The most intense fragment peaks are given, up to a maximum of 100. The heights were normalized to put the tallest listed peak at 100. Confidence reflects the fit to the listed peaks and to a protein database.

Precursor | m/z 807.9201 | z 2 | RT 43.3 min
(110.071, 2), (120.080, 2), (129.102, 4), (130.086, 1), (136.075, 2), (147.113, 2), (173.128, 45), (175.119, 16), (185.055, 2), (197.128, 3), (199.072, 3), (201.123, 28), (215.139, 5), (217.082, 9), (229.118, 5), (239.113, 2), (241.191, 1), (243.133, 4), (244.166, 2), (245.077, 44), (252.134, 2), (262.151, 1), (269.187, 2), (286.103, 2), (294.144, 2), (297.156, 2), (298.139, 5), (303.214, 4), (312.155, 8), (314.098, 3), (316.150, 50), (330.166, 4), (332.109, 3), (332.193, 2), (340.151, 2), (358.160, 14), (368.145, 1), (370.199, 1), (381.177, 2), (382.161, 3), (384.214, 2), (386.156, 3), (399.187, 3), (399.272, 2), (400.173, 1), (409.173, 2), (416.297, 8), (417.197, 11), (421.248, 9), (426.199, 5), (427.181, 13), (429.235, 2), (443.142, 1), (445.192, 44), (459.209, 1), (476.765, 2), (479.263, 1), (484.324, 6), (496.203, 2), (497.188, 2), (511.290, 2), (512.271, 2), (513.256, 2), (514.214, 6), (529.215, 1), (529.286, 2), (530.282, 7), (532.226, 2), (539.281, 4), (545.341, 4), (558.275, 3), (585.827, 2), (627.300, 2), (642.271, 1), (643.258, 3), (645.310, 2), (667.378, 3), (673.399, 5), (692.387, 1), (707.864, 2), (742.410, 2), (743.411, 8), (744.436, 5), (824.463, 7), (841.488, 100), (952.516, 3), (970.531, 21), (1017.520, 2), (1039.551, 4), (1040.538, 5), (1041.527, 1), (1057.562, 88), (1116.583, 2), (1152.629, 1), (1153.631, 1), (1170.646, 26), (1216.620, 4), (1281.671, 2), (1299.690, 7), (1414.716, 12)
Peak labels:
ion	m/z
y1	175.119
y2	303.214
y3	416.297
y4	545.341
y5	673.399
y6	744.436
y7	841.488
y7++	421.248
y8	970.531
y9	1057.562
y9++	529.286
y10	1170.646
y10++	585.827
y11	1299.690
y12	1414.716
y12++	707.864
b2	201.123
b3	316.150
b4	445.192
b5	558.275
b6	645.310
y3-NH3	399.272
y7-NH3	824.463
y8-H2O	952.516
y8-H2O++	476.765
y9-H2O	1039.551
y9-NH3	1040.538
y10-H2O	1152.629
y11-H2O	1281.671
b3-H2O	298.139
b4-H2O	427.181
b6-H2O	627.300
a2	173.128
a4	417.197
a5	530.282
internal SQ[+0.9840]-H2O	199.072
internal EI-CO	215.139
internal SQ[+0.9840]	217.082
internal LD	229.118
internal EI	243.133
internal DE	245.077
internal PAQ	297.156
internal EIS-H2O	312.155
internal EIS	330.166
internal LDE-H2O	340.151
internal LDE	358.160
internal Q[+0.9840]PAQ	426.199
internal EISQ[+0.9840]	459.209
internal PAQEL	539.281
internal PAQELK	667.378
y10-H2O iso1	1153.631
Putative peptide: SLDEISQ[+0.9840]PAQELKR (99%)
Modified residues: deamidation on Q7
Formula: C68H115N19O26
Intensity explained: 85%
Cleavages seen: 12 of 13
Protein's organism: Homo sapiens
Measured neutral mass: 1613.826 Da

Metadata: In terms of species, the sample is from Homo sapiens. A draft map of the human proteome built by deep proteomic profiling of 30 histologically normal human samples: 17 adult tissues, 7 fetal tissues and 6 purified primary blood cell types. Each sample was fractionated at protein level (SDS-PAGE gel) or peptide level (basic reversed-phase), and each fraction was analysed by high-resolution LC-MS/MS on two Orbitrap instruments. For digestion, trypsin was used. The spectra were recorded with HCD fragmentation.